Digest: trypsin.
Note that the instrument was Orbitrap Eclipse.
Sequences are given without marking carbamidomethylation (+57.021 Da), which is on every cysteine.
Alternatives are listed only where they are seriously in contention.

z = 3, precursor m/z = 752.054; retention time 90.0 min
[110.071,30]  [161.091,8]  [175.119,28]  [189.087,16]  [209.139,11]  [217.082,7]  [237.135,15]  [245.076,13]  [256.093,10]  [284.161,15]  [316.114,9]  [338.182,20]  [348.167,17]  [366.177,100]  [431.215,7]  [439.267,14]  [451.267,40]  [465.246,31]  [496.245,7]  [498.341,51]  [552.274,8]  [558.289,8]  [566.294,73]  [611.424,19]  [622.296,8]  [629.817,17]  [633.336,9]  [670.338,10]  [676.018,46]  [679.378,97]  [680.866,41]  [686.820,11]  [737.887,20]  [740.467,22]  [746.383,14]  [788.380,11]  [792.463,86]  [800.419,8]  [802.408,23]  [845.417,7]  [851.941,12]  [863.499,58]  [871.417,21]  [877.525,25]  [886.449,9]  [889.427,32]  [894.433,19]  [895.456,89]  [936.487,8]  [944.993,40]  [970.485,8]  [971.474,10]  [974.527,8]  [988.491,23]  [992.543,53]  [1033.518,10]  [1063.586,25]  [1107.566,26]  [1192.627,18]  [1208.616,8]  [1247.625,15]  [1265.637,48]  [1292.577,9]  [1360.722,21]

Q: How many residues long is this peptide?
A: 20 amino acid residues.

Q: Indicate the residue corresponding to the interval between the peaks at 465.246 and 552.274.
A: The difference is 87.028, which corresponds to serine (S), residue mass 87.032.

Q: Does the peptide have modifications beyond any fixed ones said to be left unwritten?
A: The answer is no.

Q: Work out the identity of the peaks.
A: y1 at 175.119, y4 at 498.341, y5 at 611.424, y6 at 740.467, y7 at 877.525, y7++ at 439.267, y8 at 992.543, y9 at 1063.586, y10 at 1192.627, y12 at 1360.722, y12++ at 680.866, y13++ at 737.887, y14++ at 802.408, y15++ at 851.941, y16++ at 895.456, y17++ at 944.993, y18+++ at 676.018, b3 at 366.177, b4 at 465.246, b5 at 552.274, b8 at 894.433, b9++ at 496.245, y16-H2O++ at 886.449, y17-NH3++ at 936.487, b3-H2O at 348.167, b6-H2O at 633.336, a3 at 338.182, parent-NH3+++ at 746.383, internal HV-CO at 209.139, internal HV at 237.135, internal EAD at 316.114, imm(H) at 110.071

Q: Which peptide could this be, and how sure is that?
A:
* DLHVSVENPAEADHEIPILR, 0.99
Looks chimeric with: STLEKDNTVGTDEALLDIYR, 3+, precursor 751.71. Ions: b2 at 189.087, b4 at 431.215, y3 at 451.267, y4 at 566.294, y5 at 679.378, b7 at 788.380, y6 at 792.463, y7 at 863.499, b8 at 889.427, b9 at 988.491, y9 at 1107.566, y10 at 1208.616, y11 at 1265.637